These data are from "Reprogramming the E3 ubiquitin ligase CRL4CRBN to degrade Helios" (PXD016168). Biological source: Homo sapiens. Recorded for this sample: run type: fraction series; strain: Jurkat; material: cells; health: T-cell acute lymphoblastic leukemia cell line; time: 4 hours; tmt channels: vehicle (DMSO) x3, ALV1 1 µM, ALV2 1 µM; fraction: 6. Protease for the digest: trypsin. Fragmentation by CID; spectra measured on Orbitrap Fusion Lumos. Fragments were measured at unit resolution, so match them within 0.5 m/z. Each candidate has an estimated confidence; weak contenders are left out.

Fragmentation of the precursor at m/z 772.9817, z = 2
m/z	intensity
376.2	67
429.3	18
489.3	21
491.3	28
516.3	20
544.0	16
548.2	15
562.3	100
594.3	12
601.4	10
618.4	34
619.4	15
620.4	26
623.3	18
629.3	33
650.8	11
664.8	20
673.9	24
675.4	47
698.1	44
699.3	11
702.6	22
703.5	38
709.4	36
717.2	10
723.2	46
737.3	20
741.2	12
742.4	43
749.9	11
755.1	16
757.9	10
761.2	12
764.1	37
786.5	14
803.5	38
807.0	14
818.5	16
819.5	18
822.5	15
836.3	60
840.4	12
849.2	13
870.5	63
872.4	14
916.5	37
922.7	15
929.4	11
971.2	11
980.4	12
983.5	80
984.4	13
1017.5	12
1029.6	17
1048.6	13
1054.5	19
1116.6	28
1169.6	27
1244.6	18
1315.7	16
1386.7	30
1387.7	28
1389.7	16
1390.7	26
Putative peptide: (tmt)-AQSLLQLWK(tmt) (99%)
Formula: C67[13C]8H123N15[15N]2O17
Precursor error: -0.2 ppm
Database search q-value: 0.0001
Protein: Nesprin-2 (SYNE2, Q8WXH0)
Position in protein: 5380-5388
Order not fixed by the main ion series: none
Explained peaks:
y1	376.2
b2	429.3
b3	516.3
y2	562.3
b4	629.3
y3	675.4
b5	742.4
precursor-18(2+)	764.1
y4	803.5
b6	870.5
y5	916.5
b7	983.5
b7+i	984.4
y6	1029.6
y7	1116.6
b8	1169.6
y8	1244.6